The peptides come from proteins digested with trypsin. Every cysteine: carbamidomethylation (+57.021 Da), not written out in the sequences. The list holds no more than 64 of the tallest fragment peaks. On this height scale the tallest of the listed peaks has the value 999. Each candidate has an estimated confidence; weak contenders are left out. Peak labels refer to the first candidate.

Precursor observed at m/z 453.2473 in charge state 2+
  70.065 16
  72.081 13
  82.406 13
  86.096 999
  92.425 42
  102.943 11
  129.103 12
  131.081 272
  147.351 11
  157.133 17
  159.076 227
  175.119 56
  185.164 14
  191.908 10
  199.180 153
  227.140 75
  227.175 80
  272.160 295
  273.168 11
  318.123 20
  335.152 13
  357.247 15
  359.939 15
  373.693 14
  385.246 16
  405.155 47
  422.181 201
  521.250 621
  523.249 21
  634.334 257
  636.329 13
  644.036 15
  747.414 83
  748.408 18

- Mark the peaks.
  [(175.119, "y(1)+"), (335.152, "y(2)+"), (422.181, "y(3)+"), (521.250, "y(4)+"), (634.334, "y(5)+"), (747.414, "y(6)+"), (159.076, "b(2)+"), (272.160, "b(3)+"), (385.246, "b(4)+"), (318.123, "y(2)-NH3+"), (405.155, "y(3)-NH3+"), (131.081, "a(2)+"), (357.247, "a(4)+"), (199.180, "int LI-CO"), (227.175, "int LI"), (72.081, "Imm-V"), (86.096, "Imm-L/I")]

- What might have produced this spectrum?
  SALIVSCR (confident)